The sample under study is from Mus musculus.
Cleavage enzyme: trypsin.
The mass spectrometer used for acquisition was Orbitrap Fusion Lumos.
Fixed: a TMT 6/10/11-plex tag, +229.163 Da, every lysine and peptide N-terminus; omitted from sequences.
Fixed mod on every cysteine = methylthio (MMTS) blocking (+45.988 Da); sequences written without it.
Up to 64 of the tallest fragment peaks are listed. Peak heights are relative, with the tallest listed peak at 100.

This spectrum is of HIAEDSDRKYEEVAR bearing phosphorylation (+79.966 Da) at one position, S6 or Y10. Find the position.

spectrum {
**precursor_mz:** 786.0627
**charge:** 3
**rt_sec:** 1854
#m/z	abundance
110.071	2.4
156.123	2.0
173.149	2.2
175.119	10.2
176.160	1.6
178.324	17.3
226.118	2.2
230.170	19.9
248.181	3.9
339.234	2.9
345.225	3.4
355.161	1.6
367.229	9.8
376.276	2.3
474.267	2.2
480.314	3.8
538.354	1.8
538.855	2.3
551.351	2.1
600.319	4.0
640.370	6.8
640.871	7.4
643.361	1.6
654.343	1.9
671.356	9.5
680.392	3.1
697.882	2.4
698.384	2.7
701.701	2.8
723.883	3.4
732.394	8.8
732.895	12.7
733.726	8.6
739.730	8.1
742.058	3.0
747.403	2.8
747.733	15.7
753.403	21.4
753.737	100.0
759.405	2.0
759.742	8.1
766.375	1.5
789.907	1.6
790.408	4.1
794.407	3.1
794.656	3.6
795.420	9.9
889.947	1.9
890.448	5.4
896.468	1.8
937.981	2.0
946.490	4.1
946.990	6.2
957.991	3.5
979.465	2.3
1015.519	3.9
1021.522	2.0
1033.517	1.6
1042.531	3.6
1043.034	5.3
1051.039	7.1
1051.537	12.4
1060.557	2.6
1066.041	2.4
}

The evidence from y8++ at 640.370, y9++ at 697.882 and y6 at 766.375 fits S6 and not Y10. The location is S6: HIAEDS[Phospho]DRKYEEVAR.

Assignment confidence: near certain
Fragment ions:
110.071	imm H
175.119	y1
230.170	intact tag
339.234	a1
345.225	y3
367.229	b1
474.267	y4
480.314	b2
551.351	b3
640.370	y8++
640.871	y8++ isotope
680.392	b4
697.882	y9++
698.384	y9++ isotope
732.394	y10-H3PO4++
732.895	y10-H3PO4++ isotope
753.403	precursor-H3PO4+++
766.375	y6
789.907	y11-H3PO4++
795.420	b5
889.947	y13-H3PO4++
946.490	y14-H3PO4++
946.990	y14-H3PO4++ isotope
979.465	b7-H3PO4